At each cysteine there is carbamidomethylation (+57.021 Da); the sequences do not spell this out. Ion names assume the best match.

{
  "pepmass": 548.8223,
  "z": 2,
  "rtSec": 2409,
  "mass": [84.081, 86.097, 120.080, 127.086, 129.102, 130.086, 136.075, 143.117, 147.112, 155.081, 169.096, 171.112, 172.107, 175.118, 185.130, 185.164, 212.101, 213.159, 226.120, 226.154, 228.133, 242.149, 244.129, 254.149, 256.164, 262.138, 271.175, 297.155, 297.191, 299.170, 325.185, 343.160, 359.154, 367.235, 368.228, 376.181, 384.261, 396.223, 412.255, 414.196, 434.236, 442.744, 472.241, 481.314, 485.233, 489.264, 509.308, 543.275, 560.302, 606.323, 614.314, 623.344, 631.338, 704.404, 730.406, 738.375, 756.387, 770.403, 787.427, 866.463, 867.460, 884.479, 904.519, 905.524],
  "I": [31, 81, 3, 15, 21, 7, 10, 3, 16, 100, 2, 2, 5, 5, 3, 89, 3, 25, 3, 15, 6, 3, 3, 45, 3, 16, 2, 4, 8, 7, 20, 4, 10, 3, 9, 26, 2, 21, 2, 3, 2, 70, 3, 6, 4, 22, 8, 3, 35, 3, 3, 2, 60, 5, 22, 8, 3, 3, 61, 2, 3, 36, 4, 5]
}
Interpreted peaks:
147.112	y_1
262.138	y_2
376.181	y_3
489.264	y_4
560.302	y_5
631.338	y_6
730.406	y_7
787.427	y_8
884.479	y_9
442.744	y_9++
213.159	b_2
367.235	b_4
129.102	y_1-H2O
130.086	y_1-NH3
244.129	y_2-H2O
359.154	y_3-NH3
472.241	y_4-NH3
543.275	y_5-NH3
614.314	y_6-NH3
770.403	y_8-NH3
866.463	y_9-H2O
867.460	y_9-NH3
185.164	a_2
127.086	internal PG-CO
143.117	internal VA-CO
155.081	internal PG
171.112	internal VA
228.133	internal LN
242.149	internal VAA
254.149	internal PGV
256.164	internal AAL
299.170	internal ALN
325.185	internal PGVA
343.160	internal LND
396.223	internal PGVAA
414.196	internal ALND
509.308	internal PGVAAL
84.081	K-NH3 immonium
86.097	L/I immonium
Best match: VLPGVAALNDK
Estimated probability: 99%
Could also be: none in contention
Calculated mass: 1095.6288 Da
Precursor error: +1.1 ppm
Share of listed intensity explained: 88%
Protein's organism: Phaeodactylum tricornutum
Neutral mass: 1095.630 Da
Order taken from the database: V1-L2

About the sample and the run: The sample comes from Phaeodactylum tricornutum. Conditions of this sample: material: cells. Protease for the digest: trypsin. Source instrument: Q Exactive Plus.